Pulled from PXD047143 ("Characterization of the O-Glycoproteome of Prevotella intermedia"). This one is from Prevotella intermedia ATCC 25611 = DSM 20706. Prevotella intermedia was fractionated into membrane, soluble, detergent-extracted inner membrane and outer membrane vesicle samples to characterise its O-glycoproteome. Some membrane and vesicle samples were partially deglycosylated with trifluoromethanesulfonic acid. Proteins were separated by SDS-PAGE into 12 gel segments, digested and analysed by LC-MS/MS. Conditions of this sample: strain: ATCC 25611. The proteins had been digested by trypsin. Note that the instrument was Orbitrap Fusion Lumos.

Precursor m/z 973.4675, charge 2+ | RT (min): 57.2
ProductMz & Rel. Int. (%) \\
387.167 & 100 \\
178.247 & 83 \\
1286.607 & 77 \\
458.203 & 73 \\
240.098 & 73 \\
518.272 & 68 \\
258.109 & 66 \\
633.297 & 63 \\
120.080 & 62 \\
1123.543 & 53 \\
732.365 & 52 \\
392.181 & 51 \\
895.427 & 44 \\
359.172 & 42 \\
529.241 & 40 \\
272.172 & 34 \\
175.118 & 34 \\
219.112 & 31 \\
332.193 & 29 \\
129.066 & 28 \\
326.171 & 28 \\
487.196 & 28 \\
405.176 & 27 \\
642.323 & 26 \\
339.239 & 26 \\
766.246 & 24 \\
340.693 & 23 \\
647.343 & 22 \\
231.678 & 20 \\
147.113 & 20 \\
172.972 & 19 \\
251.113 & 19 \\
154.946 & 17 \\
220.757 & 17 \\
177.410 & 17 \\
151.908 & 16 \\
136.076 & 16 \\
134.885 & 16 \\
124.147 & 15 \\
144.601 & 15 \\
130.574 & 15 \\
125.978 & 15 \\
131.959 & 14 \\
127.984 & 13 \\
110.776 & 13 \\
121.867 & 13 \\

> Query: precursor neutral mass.
1944.920 Da, i.e. (m/z − 1.00728) × 2.

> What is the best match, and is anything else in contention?
EQFAALYDLYVDWNAK
Posterior probability: 99%

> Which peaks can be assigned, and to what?
  387.167 b3-H2O
  1286.607 y10
  458.203 b4-H2O
  240.098 b2-H2O
  518.272 y4
  258.109 b2
  633.297 y5
  120.080 F immonium
  1123.543 y9
  732.365 y6
  392.181 internal LYD
  895.427 y7
  529.241 b5-H2O
  219.112 internal FA
  332.193 y3
  487.196 internal DWNA
  405.176 b3
  642.323 b6-H2O
  147.113 y1
  136.076 Y immonium

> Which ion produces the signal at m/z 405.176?
That's b3 at m/z 405.176, in other words the first 3 residues (EQF), charge 1+.

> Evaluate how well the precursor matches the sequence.
Using the theoretical m/z of 973.4702, one obtains an error of -2.7 ppm.